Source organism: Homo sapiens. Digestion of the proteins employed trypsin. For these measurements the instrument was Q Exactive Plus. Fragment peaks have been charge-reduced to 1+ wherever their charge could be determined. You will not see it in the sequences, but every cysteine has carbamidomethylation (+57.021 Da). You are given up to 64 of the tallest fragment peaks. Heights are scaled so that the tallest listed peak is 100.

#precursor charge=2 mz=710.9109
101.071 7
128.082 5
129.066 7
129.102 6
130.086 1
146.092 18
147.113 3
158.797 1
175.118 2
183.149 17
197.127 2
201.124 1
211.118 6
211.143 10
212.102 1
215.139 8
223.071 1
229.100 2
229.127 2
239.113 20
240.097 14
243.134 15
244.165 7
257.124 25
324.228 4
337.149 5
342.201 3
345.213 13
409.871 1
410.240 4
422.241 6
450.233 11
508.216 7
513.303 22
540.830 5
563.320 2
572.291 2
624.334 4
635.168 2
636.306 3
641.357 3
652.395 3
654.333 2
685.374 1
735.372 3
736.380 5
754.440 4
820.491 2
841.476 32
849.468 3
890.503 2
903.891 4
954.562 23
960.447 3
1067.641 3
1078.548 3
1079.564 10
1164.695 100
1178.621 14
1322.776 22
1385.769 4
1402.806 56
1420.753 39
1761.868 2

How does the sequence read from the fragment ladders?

Precursor (2+) at m/z 710.9109: neutral mass 1419.807 Da.

y series from the C-terminal end, starting value H2O + H+ (19.018):
y1 147.113: +128.095 = K
y3 345.213: +198.100 = a gap consistent with P + T
y5 513.303: +168.090 = a gap consistent with A + P
y6 641.357: +128.054 = Q
y7 754.440: +113.083 = L/I
y8 841.476: +87.036 = S
y9 954.562: +113.086 = L/I
y10 1067.641: +113.079 = L/I
y11 1164.695: +97.054 = P
Taking the last y ion from MH+ leaves 256.12 = a mass that would fit Q + Q

These singly charged ions give only part of the sequence: [256.12 Da]PLLSLQ[168.090 Da][198.100 Da]K. Any L could be I.

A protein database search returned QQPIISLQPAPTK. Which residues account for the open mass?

- QQ: calculated 256.117, observed 256.12
- PA: calculated 168.090, observed 168.090
- PT: calculated 198.100, observed 198.100
Calculated mass 1419.809 Da; observed 1419.807 Da.

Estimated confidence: near certain, 99%
Assigned peaks: 101.071 a1; 129.102 y1-H2O; 130.086 y1-NH3; 147.113 y1; 183.149 int. PI-CO; 201.124 int. IS; 211.143 int. PI; 229.127 a2; 239.113 b2-H2O; 240.097 b2-NH3; 257.124 b2; 324.228 int. PII; 337.149 b3-NH3; 345.213 y3; 410.240 int. LQPA; 450.233 b4-NH3; 513.303 y5; 563.320 b5-NH3; 624.334 y6-NH3; 641.357 y6; 754.440 y7; 841.476 y8; 890.503 b8-H2O; 954.562 y9; 1067.641 y10; 1164.695 y11